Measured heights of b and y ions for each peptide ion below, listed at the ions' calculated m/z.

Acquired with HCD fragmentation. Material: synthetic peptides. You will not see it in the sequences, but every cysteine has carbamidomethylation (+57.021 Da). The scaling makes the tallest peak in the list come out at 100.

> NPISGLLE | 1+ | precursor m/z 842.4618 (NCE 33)
212.1030	30	b2
261.1445	22	y2
325.1870	100	b3
412.2191	21	b4
469.2405	32	b5
518.2820	7	y5
582.3246	51	b6
695.4086	9	b7
728.4189	11	y7

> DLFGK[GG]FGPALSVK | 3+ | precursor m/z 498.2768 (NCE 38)
147.1128	38	y1
229.1183	43	b2
246.1812	21	y2
307.6972	29	y6^2
333.2133	54	y3
336.2080	2	y7^2
376.1867	3	b3
433.2082	2	b4
446.2973	34	y4
517.3344	35	y5
530.8111	10	y9^2
614.3872	57	y6
632.8561	3	y11^2
671.4086	100	y7
675.3461	1	b5
818.4771	86	y8
879.4359	1	b7
1060.6150	4	y9
1117.6365	4	y10

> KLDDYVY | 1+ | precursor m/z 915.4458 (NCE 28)
242.1863	5	b2
281.1496	5	y2
357.2133	31	b3
472.2402	44	b4
635.3035	50	b5
734.3719	100	b6

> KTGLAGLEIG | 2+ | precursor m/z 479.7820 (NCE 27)
189.1234	28	y2
318.1660	2	y3
321.2027	2	b7^2
385.7240	11	b8^2
400.2554	3	b4
442.2660	3	b9^2
471.2926	4	b5
528.3140	6	b6
559.3086	1	y6
641.3981	14	b7
770.4407	100	b8
883.5247	1	b9

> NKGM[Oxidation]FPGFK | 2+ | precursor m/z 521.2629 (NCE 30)
147.1128	24	y1
243.1452	14	b2
294.1812	8	y2
300.1666	4	b3
351.2027	6	y3
447.2020	4	b4
448.2554	52	y4
464.2415	36	y8^2
594.2704	5	b5
595.3239	16	y5
742.3593	12	y6
748.3447	6	b7
799.3807	100	y7
895.4131	6	b8
927.4757	1	y8

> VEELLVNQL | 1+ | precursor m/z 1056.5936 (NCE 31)
229.1183	38	b2
260.1605	13	y2
358.1609	93	b3
374.2034	17	y3
471.2449	100	b4
473.2718	7	y4
584.3290	61	b5
683.3974	12	b6
925.4989	9	b8

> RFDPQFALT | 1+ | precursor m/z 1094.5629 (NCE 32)
304.1768	3	b2
419.2037	100	b3
676.3665	1	y6
862.4206	2	b7
975.5047	4	b8

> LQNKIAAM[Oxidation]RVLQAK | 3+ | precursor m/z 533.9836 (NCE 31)
147.1128	34	y1
218.1499	10	y2
242.1499	35	b2
356.1928	4	b3
466.7709	6	y8^2
502.2895	20	y9^2
558.8315	30	y10^2
571.3292	5	b10^2
597.3719	3	b5
622.8790	17	y11^2
627.8712	4	b11^2
679.9005	100	y12^2
691.9005	9	b12^2
727.4190	11	b13^2
743.9297	16	y13^2
1003.5717	4	y9

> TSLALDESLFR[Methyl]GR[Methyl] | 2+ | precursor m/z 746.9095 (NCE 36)
189.0870	20	b2
189.1346	12	y1
246.1561	10	y2
302.1711	23	b3
373.2082	19	b4
382.2323	26	y6^2
416.2728	1	y3
446.7536	100	y7^2
486.2922	1	b5
504.2671	6	y8^2
560.8091	8	y9^2
596.3276	7	y10^2
652.8697	7	y11^2
696.3857	8	y12^2
730.3618	1	b7
763.4573	4	y6
892.4999	5	y7
1007.5269	6	y8
1120.6110	3	y9
1191.6481	2	y10
1304.6844	2	b12

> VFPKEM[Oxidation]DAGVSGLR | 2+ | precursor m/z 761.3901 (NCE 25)
175.1190	1	y1
247.1441	4	b2
432.2565	1	y4
588.3464	2	y6
589.7953	2	y11^2
601.3344	1	b5
638.3217	100	y12^2
659.3835	5	y7
711.8559	8	y13^2
774.4105	2	y8
863.3968	2	b7
921.4459	3	y9
1050.4884	5	y10
1178.5834	2	y11
1275.6361	6	y12

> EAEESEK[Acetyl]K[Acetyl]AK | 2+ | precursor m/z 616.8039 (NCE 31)
147.1128	19	y1
201.0870	28	b2
218.1499	28	y2
330.1296	13	b3
344.2054	2	y5^2
387.7214	12	y6^2
388.2554	44	y3
452.2427	5	y7^2
459.1722	3	b4
516.7640	2	y8^2
552.2826	2	y9^2
558.3610	49	y4
687.4036	34	y5
774.4356	100	y6
903.4782	46	y7
1032.5208	27	y8
1103.5579	3	y9

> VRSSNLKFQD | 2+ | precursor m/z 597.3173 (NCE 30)
262.1034	37	y2
409.1718	26	y3
466.7693	37	b8^2
530.7985	32	b9^2
537.2667	11	y4
544.2838	11	b5
657.3679	47	b6
785.4628	100	b7
932.5312	42	b8